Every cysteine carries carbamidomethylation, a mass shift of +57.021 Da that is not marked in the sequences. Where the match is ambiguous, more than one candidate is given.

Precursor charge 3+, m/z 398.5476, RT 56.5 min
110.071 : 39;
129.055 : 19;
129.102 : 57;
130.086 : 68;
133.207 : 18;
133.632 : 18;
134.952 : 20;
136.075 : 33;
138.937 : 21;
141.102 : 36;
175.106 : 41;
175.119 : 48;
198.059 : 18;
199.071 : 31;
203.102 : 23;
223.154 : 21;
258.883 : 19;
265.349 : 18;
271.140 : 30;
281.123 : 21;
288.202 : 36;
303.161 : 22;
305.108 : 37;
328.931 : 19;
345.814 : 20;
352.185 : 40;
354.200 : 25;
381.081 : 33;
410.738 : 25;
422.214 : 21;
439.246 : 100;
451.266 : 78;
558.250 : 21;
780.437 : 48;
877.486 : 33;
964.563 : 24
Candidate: TTNPSK[GG]YIR, very strong
Modifications: a diglycine remnant of ubiquitin on K6
Molecular formula: C51H84N16O17
Precursor error: +0.8 ppm
Share of listed intensity explained: 37%
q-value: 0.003
Source protein: Coatomer subunit gamma-1 (COPG1, Q9Y678)
Protein positions: 466-474
Precursor neutral mass: 1192.621 Da
Residues whose order the peaks leave open: S5-K6
Annotation: 136.075 -> imm(Y); 175.106 -> a2; 175.119 -> y1; 203.102 -> b2; 288.202 -> y2; 439.246 -> y6^2+; 451.266 -> y3; 780.437 -> y5; 877.486 -> y6

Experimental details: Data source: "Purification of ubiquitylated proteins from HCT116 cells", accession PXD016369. The origin of the sample is Homo sapiens. Conditions of this sample: strain: HCT116; material: cells; health: colon carcinoma; treatment: untreated; dose: 0 M; time: 0 min; extract: di-Gly peptide enrichment of TUBE-captured ubiquitylated proteins. Enzymatic digestion was performed using trypsin. MS instrument: Q Exactive.